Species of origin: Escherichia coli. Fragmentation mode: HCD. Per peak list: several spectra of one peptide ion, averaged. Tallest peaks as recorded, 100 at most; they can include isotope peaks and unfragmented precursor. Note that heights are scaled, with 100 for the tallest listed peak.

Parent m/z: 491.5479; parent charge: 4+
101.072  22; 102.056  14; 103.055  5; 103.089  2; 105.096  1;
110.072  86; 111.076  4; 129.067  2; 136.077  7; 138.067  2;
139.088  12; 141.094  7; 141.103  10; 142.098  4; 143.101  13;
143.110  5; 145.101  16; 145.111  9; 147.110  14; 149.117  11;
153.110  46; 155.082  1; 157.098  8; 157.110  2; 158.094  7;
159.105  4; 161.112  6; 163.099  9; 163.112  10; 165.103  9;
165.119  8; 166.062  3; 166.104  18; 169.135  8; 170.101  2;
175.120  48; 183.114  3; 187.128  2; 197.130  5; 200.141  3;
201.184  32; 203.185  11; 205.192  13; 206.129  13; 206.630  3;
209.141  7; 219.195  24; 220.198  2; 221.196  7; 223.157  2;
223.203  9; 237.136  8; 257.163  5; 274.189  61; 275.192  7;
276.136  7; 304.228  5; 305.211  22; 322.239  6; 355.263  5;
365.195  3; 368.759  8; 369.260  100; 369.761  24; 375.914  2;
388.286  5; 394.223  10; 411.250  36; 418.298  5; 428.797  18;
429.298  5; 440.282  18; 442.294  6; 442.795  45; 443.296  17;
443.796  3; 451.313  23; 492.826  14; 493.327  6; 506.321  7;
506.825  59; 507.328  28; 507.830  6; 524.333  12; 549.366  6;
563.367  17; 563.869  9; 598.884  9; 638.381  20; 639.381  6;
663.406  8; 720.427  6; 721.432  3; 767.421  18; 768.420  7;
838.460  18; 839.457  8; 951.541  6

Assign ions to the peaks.
y1 +R (175.120), y2 +V (274.189), y3 +H (411.250), y3 2+ (206.129), y4 +I (524.333), y5 +N (638.381), y6 +E (767.421), y7 +A (838.460), y8 +L (951.541), b1 2+ +[iTRAQ8plex]-K[iTRAQ8plex] (369.260), b2 2+ +F (442.795), b3 2+ +Q (506.825), b4 2+ +L (563.367), b5 2+ +A (598.884), b6 2+ +E (663.406), b7 2+ +N (720.427), y1-H2O (157.110), y1-NH3 (158.094), y2-NH3 (257.163), y3-NH3 (394.223), y4-H2O (506.321), internal HV-CO (209.141), internal HV (237.136), internal FQ (276.136), internal NIH (365.195), immonium Q (101.072), immonium E (102.056), immonium H (110.072), cleaved tag (305.211), immonium H M+1 (111.076), y3 2+ M+1 (206.630), y2 M+1 (275.192), b1 2+ M+1 (369.761), b2 2+ M+1 (443.296), b2 2+ M+2 (443.796), b3 2+ M+1 (507.328), b3 2+ M+2 (507.830), b4 2+ M+1 (563.869), y5 M+1 (639.381), y6 M+1 (768.420), y7 M+1 (839.457)

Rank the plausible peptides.
[iTRAQ8plex]-K[iTRAQ8plex]FQLAENIHVR, firm, 99%

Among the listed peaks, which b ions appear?
b1, b2, b3, b4, b5, b6 and b7.

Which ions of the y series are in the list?
y1, y2, y3, y4, y5, y6, y7 and y8.